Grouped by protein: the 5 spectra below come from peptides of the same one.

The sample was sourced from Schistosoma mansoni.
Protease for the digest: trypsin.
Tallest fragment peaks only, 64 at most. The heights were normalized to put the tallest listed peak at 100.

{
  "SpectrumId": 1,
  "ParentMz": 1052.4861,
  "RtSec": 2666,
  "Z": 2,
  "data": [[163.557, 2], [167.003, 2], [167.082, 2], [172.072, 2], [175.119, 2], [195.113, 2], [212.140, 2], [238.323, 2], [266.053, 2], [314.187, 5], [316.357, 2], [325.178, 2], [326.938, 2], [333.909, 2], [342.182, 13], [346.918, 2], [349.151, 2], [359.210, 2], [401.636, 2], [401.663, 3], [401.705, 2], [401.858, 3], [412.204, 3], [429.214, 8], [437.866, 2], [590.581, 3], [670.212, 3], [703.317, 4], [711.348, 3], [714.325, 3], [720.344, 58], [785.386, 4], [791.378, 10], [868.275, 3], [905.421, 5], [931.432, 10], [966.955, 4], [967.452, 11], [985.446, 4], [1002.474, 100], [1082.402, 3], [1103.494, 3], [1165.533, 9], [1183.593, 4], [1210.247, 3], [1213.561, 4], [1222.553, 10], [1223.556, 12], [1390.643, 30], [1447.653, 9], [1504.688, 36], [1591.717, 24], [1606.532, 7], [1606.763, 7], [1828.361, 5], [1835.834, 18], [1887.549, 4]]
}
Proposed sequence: GNPPFSGGPAGYPNAPGGGYNR 99%
Annotated peaks:
175.119 y1
720.344 y7
791.378 y8
905.421 y9
1002.474 y10
1165.533 y11
1222.553 y12
1390.643 y14
1447.653 y15
1504.688 y16
1591.717 y17
1835.834 y19
966.955 y20 2+
172.072 b2
714.325 b8
703.317 y7-NH3
985.446 y10-NH3
349.151 b4-NH3
195.113 int PP
342.182 int PPF
429.214 int PPFS
1223.556 y12 isotope

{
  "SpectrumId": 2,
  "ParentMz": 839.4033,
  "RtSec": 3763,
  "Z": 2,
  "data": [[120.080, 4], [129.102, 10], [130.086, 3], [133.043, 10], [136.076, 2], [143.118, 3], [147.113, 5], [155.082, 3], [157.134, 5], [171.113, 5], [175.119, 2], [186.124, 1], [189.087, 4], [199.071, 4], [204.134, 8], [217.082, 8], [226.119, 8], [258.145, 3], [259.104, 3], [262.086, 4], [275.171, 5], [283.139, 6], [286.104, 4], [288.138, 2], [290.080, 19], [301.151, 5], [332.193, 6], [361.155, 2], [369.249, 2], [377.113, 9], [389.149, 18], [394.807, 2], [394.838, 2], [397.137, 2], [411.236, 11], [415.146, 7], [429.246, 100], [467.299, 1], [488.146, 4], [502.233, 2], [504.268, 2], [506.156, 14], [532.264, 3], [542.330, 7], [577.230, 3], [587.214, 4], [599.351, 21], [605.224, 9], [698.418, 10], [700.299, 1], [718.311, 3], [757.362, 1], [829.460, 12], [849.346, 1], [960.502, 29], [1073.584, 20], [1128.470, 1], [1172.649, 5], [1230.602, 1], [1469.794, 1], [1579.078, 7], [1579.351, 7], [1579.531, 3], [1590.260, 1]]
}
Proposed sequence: SEC(+57.02)EVIMMVGLPGAGK 99%
Annotated peaks:
147.113 y1
204.134 y2
275.171 y3
332.193 y4
429.246 y5
542.330 y6
599.351 y7
698.418 y8
829.460 y9
960.502 y10
1073.584 y11
1172.649 y12
217.082 b2
377.113 b3
506.156 b4
605.224 b5
718.311 b6
849.346 b7
129.102 y1-H2O
130.086 y1-NH3
186.124 y2-H2O
258.145 y3-NH3
199.071 b2-H2O
488.146 b4-H2O
587.214 b5-H2O
700.299 b6-H2O
189.087 a2
577.230 a5
143.118 int GL-CO
155.082 int PG
171.113 int GL
226.119 int PGA
262.086 int EC(+57.02)-CO
283.139 int PGAG
288.138 int MVG
290.080 int EC(+57.02)
389.149 int C(+57.02)EV
502.233 int C(+57.02)EVI
133.043 imm C(cam)

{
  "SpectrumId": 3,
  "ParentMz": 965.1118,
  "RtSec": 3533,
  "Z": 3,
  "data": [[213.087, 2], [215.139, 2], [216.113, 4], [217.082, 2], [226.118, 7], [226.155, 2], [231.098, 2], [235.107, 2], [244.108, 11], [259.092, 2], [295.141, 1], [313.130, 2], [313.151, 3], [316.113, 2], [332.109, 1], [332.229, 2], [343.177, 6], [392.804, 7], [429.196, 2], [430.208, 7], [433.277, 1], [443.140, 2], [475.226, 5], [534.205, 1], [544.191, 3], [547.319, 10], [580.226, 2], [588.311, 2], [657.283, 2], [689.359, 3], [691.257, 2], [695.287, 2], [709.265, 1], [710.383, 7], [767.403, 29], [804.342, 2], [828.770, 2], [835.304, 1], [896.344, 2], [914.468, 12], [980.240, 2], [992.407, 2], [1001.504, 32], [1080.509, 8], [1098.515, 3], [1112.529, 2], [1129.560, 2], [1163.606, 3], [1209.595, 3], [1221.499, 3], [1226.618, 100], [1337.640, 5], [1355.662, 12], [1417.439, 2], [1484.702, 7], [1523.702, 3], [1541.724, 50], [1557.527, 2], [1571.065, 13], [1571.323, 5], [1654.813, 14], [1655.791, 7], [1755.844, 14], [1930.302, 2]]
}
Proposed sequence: VGWSTEDTDFTLGEEPQSFGYGGTGKK 99%
Annotated peaks:
332.229 y3
433.277 y4
547.319 y6
710.383 y7
767.403 y8
914.468 y9
1001.504 y10
1129.560 y11
1226.618 y12
1355.662 y13
1484.702 y14
1541.724 y15
1654.813 y16
1755.844 y17
343.177 b3
430.208 b4
1112.529 y11-NH3
1209.595 y12-NH3
1337.640 y13-H2O
1523.702 y15-H2O
1221.499 b11-H2O
213.087 int TE-H2O
215.139 int TL
216.113 int GW-CO
217.082 int DT
226.118 int PQ
231.098 int TE
235.107 int SF
244.108 int GW
259.092 int EE
295.141 int PQS-H2O
313.151 int PQS
316.113 int GEE
332.109 int DTD
429.196 int LGEE

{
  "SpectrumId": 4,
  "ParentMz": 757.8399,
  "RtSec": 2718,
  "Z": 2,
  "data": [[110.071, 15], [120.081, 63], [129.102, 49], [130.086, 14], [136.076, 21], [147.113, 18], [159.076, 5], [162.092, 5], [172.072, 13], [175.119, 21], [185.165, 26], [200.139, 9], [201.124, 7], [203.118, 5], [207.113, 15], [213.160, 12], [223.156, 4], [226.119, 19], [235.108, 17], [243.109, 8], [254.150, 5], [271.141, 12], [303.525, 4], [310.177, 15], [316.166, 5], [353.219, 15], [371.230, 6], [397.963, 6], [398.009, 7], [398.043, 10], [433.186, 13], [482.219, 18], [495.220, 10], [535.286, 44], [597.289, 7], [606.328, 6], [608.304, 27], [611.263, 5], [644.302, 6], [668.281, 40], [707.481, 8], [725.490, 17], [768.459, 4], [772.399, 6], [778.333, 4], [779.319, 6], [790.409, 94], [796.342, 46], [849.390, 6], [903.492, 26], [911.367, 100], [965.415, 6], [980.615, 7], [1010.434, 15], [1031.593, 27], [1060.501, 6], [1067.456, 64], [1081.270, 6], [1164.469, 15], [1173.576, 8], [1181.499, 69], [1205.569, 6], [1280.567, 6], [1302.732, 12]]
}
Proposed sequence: FSVNGVDQGEC(+57.02)FR 99%
Annotated peaks:
175.119 y1
482.219 y3
611.263 y4
668.281 y5
796.342 y6
911.367 y7
1010.434 y8
1067.456 y9
1181.499 y10
1280.567 y11
235.108 b2
778.333 y6-H2O
779.319 y6-NH3
1164.469 y10-NH3
316.166 b3-H2O
207.113 a2
172.072 int NG
271.141 int VNG
120.081 imm F

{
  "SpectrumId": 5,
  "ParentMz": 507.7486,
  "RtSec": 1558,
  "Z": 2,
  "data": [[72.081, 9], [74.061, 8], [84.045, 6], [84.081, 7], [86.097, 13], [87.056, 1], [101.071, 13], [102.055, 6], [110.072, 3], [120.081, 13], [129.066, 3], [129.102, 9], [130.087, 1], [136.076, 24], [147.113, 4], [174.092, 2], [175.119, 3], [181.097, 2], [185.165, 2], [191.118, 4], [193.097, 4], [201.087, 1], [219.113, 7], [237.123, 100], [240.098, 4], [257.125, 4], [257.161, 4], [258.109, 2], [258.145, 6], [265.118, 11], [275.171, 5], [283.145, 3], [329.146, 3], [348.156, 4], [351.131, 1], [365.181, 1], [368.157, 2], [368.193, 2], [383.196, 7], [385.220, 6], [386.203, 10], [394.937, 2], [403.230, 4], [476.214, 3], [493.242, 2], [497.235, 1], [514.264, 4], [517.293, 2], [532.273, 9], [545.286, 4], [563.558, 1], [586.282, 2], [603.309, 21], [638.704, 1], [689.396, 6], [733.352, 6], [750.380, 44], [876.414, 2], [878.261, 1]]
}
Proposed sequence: TYFAEQQK 99%
Annotated peaks:
147.113 y1
275.171 y2
403.230 y3
532.273 y4
603.309 y5
750.380 y6
265.118 b2
129.102 y1-H2O
130.087 y1-NH3
257.161 y2-H2O
258.145 y2-NH3
385.220 y3-H2O
386.203 y3-NH3
514.264 y4-H2O
586.282 y5-NH3
733.352 y6-NH3
74.061 a1
237.123 a2
191.118 int FA-CO
201.087 int AE
219.113 int FA
240.098 int EQ-H2O
257.125 int QQ
258.109 int EQ
329.146 int AEQ
348.156 int FAE
476.214 int FAEQ
84.045 imm E-H2O
84.081 imm K-NH3
101.071 imm Q
102.055 imm E
120.081 imm F
136.076 imm Y

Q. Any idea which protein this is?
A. Uncharacterized protein (A0A5K4FCX7).

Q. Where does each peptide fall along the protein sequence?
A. VGWSTEDTDFTLGEEPQSFGYGGTGKK (241-267), FSVNGVDQGECFR (301-313), SECEVIMMVGLPGAGK (383-398), TYFAEQQK (399-406), GNPPFSGGPAGYPNAPGGGYNR (916-937).

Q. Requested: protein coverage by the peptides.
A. The protein has 1369 residues and they cover 86 of them (6%).